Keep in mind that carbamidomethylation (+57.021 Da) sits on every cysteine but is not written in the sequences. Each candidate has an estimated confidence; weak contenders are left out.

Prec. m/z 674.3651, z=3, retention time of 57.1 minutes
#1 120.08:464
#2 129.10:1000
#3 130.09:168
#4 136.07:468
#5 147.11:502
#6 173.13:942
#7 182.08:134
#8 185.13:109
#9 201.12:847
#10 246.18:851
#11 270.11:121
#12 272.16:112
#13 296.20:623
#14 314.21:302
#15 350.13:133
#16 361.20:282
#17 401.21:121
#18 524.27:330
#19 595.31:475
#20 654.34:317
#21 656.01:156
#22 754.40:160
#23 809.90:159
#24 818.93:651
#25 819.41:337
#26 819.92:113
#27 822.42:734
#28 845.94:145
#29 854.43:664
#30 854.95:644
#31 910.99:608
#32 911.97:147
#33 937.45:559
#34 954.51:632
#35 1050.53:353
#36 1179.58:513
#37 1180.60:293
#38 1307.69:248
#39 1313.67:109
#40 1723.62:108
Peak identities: y1 = 147.11, y2 = 246.18, y3 = 361.20, y4 = 524.27, y5 = 595.31, y8 = 822.42, y9 = 937.45, y10 = 1050.53, y11 = 1179.58, y12 = 1307.69, y12^2 = 654.34, y14^2 = 754.40, y15^2 = 818.93, y16^2 = 854.43, y17^2 = 910.99, y18^2 = 954.51, b2 = 201.12, b3 = 314.21, b13 = 1313.67, y1-18 = 129.10, y1-17 = 130.09, y15-18^2 = 809.90, y16-17^2 = 845.94, b3-18 = 296.20, a2 = 173.13, internal-LA = 185.13, Y immonium = 136.07
Best match: LSLAESIKELDGGLAYDVK
Probability: 99%
Mods: none | Formula: C90H149N21O31 | Monoisotopic mass: 2020.0728 Da | Explained intensity: 82% | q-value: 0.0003 | Protein: Oligopeptide-binding protein AppA (appA, P42061)

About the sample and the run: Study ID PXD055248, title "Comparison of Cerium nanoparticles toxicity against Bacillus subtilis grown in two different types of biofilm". The biological source of the sample is Bacillus subtilis. Experimental condition: strain: NCIB3610. Protease: trypsin. The data come from Q Exactive.